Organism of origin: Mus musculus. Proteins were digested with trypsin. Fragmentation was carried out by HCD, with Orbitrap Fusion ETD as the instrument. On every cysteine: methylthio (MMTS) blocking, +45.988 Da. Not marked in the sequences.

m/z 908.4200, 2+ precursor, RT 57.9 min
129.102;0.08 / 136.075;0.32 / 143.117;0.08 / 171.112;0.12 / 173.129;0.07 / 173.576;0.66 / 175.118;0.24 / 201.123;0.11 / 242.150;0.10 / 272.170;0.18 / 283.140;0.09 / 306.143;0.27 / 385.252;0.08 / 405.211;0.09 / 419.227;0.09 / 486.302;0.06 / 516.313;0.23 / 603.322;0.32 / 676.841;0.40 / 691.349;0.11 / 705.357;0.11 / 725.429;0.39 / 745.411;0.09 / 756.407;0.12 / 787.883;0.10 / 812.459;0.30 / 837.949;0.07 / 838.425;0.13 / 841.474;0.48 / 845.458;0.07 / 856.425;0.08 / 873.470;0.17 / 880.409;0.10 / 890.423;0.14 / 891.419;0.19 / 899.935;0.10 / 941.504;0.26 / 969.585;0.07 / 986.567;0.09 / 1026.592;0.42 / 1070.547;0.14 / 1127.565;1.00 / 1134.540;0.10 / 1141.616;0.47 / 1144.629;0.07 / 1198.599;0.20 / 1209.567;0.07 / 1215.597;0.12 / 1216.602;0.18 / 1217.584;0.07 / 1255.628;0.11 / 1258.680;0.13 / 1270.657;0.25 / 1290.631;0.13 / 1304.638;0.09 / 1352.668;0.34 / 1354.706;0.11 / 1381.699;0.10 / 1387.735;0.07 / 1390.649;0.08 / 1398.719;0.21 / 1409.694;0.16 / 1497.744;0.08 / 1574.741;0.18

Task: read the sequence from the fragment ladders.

The precursor, m/z 908.4200 with charge state 2+, has neutral mass 1814.825 Da.

y ladder, read from the C-terminal end, beginning with water plus a proton (19.018):
y1 175.118: +156.100 = R
y2 272.170: +97.052 = P
y3 385.252: +113.082 = L/I
y4 486.302: +101.050 = T
y? 725.429: +239.127 = residues not identified by this step
y? 812.459: +87.030 = S
y? 941.504: +129.045 = E
y? 1070.547: +129.043 = E
y? 1127.565: +57.018 = G
y? 1198.599: +71.034 = A
y? 1255.628: +57.029 = G
y? 1352.668: +97.040 = P
y? 1409.694: +57.026 = G
How far from the last y ion to MH+? 406.14 = residues not identified by this step

From these steps alone: <406.14>GPGAGEES<239.127>TLPR. Any L could be I.

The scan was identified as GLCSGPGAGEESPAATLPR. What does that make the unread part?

GLC[Methylthio]S weighs 406.134, for the gap of 406.14.
PAA weighs 239.127, for the gap of 239.127.
Total: 1814.829 Da calculated, 1814.825 Da from the precursor.

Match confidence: 99%
Fragment annotation: 175.12 is y1; 272.17 is y2; 385.25 is y3; 486.30 is y4; 725.43 is y7; 812.46 is y8; 941.50 is y9; 1070.55 is y10; 1127.57 is y11; 1198.60 is y12; 1255.63 is y13; 1352.67 is y14; 676.84 is y14²⁺; 1409.69 is y15; 705.36 is y15²⁺; 171.11 is b2; 143.12 is a2; 283.14 is int(GPGA)